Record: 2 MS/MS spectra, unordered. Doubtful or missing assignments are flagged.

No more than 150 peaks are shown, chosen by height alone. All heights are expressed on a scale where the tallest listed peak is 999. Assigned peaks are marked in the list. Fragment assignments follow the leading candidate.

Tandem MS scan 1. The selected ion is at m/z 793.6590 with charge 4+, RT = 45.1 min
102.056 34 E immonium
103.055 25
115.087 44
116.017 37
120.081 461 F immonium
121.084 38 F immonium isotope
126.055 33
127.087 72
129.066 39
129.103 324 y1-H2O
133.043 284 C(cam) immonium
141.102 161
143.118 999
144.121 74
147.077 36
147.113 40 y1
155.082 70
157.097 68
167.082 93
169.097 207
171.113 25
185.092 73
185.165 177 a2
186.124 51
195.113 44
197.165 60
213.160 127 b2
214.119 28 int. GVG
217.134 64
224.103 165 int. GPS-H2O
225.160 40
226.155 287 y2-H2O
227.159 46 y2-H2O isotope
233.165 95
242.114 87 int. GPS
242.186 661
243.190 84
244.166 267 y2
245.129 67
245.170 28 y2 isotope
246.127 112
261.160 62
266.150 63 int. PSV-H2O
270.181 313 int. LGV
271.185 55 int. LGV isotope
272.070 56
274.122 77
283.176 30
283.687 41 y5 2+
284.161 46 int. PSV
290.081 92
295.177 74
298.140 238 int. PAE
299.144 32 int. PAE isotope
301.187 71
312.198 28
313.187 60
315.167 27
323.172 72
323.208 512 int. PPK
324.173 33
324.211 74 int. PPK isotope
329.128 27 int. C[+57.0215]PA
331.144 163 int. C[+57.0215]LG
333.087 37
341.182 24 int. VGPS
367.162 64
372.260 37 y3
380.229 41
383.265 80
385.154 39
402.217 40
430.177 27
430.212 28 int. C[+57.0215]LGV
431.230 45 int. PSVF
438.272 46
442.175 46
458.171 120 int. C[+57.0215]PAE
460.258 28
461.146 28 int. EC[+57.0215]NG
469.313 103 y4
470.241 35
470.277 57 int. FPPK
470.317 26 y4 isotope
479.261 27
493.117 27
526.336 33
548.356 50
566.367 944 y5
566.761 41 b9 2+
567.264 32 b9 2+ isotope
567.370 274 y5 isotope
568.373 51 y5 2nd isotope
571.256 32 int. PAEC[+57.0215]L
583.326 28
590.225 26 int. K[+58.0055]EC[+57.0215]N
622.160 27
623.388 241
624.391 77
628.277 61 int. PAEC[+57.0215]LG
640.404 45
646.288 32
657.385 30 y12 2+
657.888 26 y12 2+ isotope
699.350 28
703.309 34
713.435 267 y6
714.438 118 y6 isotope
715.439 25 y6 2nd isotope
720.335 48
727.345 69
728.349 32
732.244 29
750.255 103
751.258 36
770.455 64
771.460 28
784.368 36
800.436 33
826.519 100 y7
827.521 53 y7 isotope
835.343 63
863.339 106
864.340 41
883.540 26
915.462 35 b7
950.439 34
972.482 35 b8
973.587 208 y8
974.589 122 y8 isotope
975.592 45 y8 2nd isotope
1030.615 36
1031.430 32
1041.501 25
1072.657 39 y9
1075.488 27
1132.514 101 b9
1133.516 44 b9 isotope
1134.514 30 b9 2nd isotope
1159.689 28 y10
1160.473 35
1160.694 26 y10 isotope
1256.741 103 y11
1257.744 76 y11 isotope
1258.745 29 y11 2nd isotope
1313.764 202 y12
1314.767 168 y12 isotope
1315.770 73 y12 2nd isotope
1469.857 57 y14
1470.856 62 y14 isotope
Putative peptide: IVIK[+58.0055]EC[+57.0215]NGC[+57.0215]PAEC[+57.0215]LGVGPSVFIFPPKPK, probability 70%

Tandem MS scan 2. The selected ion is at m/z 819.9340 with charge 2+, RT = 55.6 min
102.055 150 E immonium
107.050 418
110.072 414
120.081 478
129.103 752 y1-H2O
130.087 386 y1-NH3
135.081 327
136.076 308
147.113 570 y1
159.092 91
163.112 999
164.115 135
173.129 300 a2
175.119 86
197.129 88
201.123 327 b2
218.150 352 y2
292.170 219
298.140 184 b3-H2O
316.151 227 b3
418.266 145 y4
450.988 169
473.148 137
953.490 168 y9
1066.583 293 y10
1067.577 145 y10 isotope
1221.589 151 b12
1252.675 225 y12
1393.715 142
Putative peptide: LSDASVLEAALESLAK and a sodium ion in place of a proton (+21.982 Da), position not fixed by the fragments, probability 90%

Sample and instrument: The sample material stems from Equus caballus. Proteins were cut into peptides with trypsin. The measurements were made on Q Exactive.